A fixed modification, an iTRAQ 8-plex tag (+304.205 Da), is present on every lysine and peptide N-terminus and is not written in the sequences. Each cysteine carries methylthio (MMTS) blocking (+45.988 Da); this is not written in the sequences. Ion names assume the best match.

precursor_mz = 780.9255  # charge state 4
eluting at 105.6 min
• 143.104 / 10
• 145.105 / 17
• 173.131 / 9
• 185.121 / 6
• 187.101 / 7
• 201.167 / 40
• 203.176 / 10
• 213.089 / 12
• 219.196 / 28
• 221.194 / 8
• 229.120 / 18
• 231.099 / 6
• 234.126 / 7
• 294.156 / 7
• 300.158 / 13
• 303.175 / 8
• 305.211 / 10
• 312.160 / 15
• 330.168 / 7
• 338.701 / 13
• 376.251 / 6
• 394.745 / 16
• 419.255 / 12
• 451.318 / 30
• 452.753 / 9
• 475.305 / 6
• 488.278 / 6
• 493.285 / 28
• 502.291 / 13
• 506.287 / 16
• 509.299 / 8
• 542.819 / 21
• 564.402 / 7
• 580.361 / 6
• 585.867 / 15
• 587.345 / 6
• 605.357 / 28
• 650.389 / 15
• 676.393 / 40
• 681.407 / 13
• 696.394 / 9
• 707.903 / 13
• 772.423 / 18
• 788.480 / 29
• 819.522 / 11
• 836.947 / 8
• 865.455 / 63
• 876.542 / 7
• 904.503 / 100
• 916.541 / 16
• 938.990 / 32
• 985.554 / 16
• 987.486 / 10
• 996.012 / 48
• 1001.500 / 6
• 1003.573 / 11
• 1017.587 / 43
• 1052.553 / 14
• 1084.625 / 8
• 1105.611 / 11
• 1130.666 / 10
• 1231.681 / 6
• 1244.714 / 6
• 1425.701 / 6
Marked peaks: 451.318 (y_1), 580.361 (y_2), 681.407 (y_3), 585.867 (y_5++), 650.389 (y_6++), 707.903 (y_7++), 772.423 (y_8++), 836.947 (y_9++), 865.455 (y_10++), 938.990 (y_11++), 996.012 (y_12++), 1052.553 (y_13++), 419.255 (b_1), 506.287 (b_2), 605.357 (b_3), 676.393 (b_4), 904.503 (b_6), 1017.587 (b_7), 1130.666 (b_8), 1244.714 (b_9), 488.278 (b_2-H2O), 587.345 (b_3-H2O), 229.120 (internal LD), 231.099 (internal TE), 300.158 (internal ALD), 305.211 (tag ion)
Top candidate: NSVALDIINFGEEDEGKTEK
Confidence: near certain, 99%
Modified residues: only the fixed ones | Molecular formula: C115[13C]21H222N33[15N]3O46 | Monoisotopic mass: 3119.6755 Da | Bonds covered: 17 of 19 | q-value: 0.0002 | Precursor neutral mass: 3119.673 Da

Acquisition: The study covers Lupinus albus and Lupinus mutabilis. The proteins were cleaved with trypsin. Recorded on Q Exactive.